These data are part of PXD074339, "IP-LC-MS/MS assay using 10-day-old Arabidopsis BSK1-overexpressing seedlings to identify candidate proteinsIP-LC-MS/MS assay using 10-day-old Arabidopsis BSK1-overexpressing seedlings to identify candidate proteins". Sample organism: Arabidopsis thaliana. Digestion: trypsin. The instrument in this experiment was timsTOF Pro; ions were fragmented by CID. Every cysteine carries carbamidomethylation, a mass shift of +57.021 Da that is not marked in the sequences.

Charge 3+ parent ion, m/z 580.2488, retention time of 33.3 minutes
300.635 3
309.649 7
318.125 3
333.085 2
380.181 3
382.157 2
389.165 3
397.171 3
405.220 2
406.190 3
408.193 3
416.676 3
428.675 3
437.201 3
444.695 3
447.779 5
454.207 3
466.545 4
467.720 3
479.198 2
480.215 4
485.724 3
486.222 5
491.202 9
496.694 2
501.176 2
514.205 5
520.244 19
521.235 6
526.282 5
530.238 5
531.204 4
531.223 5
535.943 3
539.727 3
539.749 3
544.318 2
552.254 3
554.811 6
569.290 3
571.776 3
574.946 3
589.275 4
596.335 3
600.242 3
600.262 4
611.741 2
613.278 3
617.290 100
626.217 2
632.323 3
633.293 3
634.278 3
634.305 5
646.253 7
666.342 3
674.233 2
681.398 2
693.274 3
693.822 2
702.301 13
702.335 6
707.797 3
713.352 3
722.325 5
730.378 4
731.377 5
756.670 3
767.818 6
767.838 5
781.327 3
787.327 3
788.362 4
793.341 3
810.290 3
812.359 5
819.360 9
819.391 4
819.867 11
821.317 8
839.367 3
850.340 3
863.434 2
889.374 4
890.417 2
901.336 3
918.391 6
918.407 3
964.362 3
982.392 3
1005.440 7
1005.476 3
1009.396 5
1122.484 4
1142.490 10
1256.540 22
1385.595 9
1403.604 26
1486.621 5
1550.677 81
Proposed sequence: TSFFNHDCLPNACR
Chance of being right: 99%
Other possibilities: none close
Modified residues: only the fixed ones
Molecular formula: C73H107N23O23S2
Precursor mass error: -6.1 ppm
Matched intensity: 55%
Bonds covered: 11 of 13
Order not fixed by the main ion series: A12-R14
Peak labels: 406.190 is y(3)+; 520.244 is y(4)+; 617.290 is y(5)+; 730.378 is y(6)+; 890.417 is y(7)+; 1005.440 is y(8)+; 1142.490 is y(9)+; 1256.540 is y(10)+; 1403.604 is y(11)+; 702.301 is y(11)++; 1550.677 is y(12)+; 819.360 is y(13)++; 1009.396 is b(8)+; 1122.484 is b(9)+; 318.125 is y(2)-NH3+; 389.165 is y(3)-NH3+; 600.262 is y(5)-NH3+; 300.635 is y(5)-NH3++; 713.352 is y(6)-NH3+; 437.201 is y(7)-NH3++; 1385.595 is y(11)-H2O+; 416.676 is b(7)-NH3++; 496.694 is b(8)-NH3++; 819.867 is y(13)++ isotope